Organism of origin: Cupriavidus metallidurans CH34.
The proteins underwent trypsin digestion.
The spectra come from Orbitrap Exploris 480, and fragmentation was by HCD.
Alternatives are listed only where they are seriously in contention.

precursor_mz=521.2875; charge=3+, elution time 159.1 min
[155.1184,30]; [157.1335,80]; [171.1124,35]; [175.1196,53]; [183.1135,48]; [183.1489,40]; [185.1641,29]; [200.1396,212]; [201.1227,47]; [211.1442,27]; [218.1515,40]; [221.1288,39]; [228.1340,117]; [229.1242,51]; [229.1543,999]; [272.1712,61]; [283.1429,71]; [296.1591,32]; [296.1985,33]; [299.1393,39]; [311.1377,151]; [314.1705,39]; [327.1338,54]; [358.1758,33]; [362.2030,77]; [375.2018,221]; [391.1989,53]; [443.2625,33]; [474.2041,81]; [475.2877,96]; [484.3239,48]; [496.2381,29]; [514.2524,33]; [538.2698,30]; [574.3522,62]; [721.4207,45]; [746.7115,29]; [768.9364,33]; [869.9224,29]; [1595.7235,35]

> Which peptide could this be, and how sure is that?
EALEAVVEFVIGSAK
Reliability: high, 99%

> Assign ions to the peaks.
y2 = 218.1515; y4 = 362.2030; y5 = 475.2877; y6 = 574.3522; y7 = 721.4207; b3 = 314.1705; b5 = 514.2524; y2-H2O = 200.1396; y2-NH3 = 201.1227; b3-H2O = 296.1591; b5-H2O = 496.2381

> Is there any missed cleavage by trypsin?
None were missed.

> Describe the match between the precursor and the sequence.
From the calculated m/z, 521.2873, an error of +0.5 ppm follows.